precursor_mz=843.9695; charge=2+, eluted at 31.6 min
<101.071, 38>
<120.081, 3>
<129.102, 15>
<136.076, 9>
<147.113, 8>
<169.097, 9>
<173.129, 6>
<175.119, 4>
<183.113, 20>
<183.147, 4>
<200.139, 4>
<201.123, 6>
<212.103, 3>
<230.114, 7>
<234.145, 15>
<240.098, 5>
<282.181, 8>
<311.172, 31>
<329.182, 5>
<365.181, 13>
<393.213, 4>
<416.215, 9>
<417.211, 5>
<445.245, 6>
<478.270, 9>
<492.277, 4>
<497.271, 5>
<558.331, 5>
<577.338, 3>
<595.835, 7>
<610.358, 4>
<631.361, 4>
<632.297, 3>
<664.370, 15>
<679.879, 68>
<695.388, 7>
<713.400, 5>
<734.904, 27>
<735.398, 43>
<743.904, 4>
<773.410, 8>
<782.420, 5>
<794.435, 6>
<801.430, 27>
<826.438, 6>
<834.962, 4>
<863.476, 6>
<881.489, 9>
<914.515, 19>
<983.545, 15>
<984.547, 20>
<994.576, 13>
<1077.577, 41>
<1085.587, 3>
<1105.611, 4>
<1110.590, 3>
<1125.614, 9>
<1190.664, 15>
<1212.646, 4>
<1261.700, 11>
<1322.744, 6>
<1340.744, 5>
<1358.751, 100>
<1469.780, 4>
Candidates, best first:
* VTQPAIYLHSVIMSK (confidence 0.99)
Chemical formula: C77H127N19O21S
Monoisotopic mass: 1685.9175 Da
Bonds covered: 14 of 14
Protein's organism: Cellulophaga lytica
Peak annotations: 101.07 [imm(Q)]; 129.10 [y1-H2O]; 136.08 [imm(Y)]; 147.11 [y1]; 169.10 [int PA]; 173.13 [a2]; 183.11 [b2-H2O]; 201.12 [b2]; 212.10 [int TQ-H2O]; 230.11 [int TQ]; 234.15 [y2]; 282.18 [int PAI]; 311.17 [b3-H2O]; 329.18 [b3]; 365.18 [y3]; 445.25 [int PAIY]; 478.27 [y4]; 497.27 [b5]; 558.33 [int PAIYL]; 577.34 [y5]; 595.84 [y10 2+]; 610.36 [b6]; 664.37 [y6]; 679.88 [y12 2+]; 695.39 [int PAIYLH]; 734.90 [y13-H2O 2+]; 735.40 [y13-NH3 2+]; 743.90 [y13 2+]; 794.44 [y14 2+]; 801.43 [y7]; 834.96 [prec-H2O 2+]; 914.52 [y8]; 1077.58 [y9]; 1110.59 [b10]; 1190.66 [y10]; 1261.70 [y11]; 1322.74 [b12]; 1340.74 [y12-H2O]; 1358.75 [y12]; 1469.78 [y13-NH3]

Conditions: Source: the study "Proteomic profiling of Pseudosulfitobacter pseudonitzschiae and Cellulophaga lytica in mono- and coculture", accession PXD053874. The study covers Cellulophaga lytica and Pseudosulfitobacter pseudonitzschiae. Recorded for this sample: material: cells from agar colonies; medium: RMAR agar (1.2% agar). Proteolysis: trypsin. Fragment spectra were generated by HCD and measured on Orbitrap Exploris 480.